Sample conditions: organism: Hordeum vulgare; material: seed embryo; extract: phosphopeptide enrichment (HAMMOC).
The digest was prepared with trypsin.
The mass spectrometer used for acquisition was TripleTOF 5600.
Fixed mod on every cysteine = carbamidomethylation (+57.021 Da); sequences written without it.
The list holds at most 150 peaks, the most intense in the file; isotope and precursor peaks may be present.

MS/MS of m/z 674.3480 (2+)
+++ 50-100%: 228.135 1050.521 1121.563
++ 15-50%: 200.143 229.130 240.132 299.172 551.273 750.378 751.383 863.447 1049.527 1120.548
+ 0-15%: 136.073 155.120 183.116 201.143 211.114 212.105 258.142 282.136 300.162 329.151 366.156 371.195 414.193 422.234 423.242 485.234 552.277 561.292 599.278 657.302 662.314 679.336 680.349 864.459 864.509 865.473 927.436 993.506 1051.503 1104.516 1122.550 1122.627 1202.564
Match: NLAGEIAQEFQK
Est. probability: 99%
Lower-ranked matches: none found
Calculated mass: 1346.6830 Da | Error: -1.2 ppm | Bond coverage: 7 of 11 | Neutral mass: 1346.681 Da | Order taken from the database: N1-L2, G4-E5, F10-K12
Labelled peaks: a2 at 200.14, b2 at 228.14, y2-NH3 at 258.14, b3 at 299.17, y3 at 422.23, b5 at 485.23, y4 at 551.27, y4 iso1 at 552.28, y5-NH3 at 662.31, y5 at 679.34, y6 at 750.38, y7 at 863.45, y9 at 1049.53, y10 at 1120.55